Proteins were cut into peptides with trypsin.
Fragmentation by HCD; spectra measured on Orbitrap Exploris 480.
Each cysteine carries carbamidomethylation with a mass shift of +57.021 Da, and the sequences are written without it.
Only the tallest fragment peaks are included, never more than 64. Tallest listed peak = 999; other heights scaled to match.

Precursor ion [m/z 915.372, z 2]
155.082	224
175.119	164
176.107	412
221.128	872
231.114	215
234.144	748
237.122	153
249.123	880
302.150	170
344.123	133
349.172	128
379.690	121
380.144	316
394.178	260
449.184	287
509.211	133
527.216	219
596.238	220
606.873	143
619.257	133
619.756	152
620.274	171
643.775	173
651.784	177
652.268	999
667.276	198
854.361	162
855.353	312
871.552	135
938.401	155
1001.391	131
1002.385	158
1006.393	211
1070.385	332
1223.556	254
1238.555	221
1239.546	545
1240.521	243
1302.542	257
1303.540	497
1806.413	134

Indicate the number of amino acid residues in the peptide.
Its length is 16 residues.

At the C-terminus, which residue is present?
Residue: lysine (K).

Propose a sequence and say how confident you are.
FTYDPGFM(ox)STASCN(deam)SK
Estimated confidence: 0.98
Could also be: none

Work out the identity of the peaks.
155.082 = internal PG; 221.128 = a2; 231.114 = b2-18; 234.144 = y2; 249.123 = b2; 302.150 = internal PGF; 349.172 = y3; 380.144 = internal TYD; 394.178 = b3-18; 449.184 = internal PGFM(ox); 509.211 = y4; 527.216 = b4; 596.238 = y5; 620.274 = y12-64^2; 652.268 = y12^2; 667.276 = y6; 855.353 = y8; 1002.385 = y9; 1303.540 = y12

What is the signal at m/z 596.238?
m/z 596.238: y5, the last 5 residues (SCNSK), charge 1+.

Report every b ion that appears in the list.
b2 and b4.